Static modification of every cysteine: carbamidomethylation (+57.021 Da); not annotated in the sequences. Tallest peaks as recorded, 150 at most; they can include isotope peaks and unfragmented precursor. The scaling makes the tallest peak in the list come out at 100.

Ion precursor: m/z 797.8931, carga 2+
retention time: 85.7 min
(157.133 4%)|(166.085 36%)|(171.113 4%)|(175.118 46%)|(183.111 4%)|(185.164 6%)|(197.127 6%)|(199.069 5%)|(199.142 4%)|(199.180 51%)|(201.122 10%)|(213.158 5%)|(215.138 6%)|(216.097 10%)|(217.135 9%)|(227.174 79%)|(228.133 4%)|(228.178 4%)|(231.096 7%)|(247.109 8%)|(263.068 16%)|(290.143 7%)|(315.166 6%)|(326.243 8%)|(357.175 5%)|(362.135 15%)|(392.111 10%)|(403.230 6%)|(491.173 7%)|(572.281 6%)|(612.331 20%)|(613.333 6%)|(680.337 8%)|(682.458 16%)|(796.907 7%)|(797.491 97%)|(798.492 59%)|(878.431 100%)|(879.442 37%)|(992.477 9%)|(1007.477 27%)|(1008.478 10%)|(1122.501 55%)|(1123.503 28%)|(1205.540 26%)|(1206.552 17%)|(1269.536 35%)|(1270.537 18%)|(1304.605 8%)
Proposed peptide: ILVM(+15.99)DEPTNYLDR [almost certain, 99%]
Monoisotopic mass: 1593.7709 Da | Cleavages seen: 9 of 12 | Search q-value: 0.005 | Cleavage: one end was not made by the enzyme | Order not fixed by the main ion series: P7-T8, N9-Y10
Matched peaks:
- 175.118: y1
- 290.143: y2
- 403.230: y3
- 680.337: y5
- 878.431: y7
- 1007.477: y8
- 1122.501: y9
- 1269.536: y10
- 227.174: b2
- 326.243: b3
- 1205.540: y10-CH4SO
- 1304.605: y11-CH4SO
- 199.180: a2
- 185.164: int. LV-CO
- 213.158: int. LV
- 216.097: int. TN
- 247.109: int. VM(+15.99)
- 263.068: int. M(+15.99)D
- 362.135: int. VM(+15.99)D
- 392.111: int. M(+15.99)DE
- 228.178: b2 isotope
- 879.442: y7 isotope
- 1008.478: y8 isotope
- 1123.503: y9 isotope
- 1206.552: y10-CH4SO isotope
- 1270.537: y10 isotope

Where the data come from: Peptides were generated by digestion with trypsin. The instrument used was Q Exactive.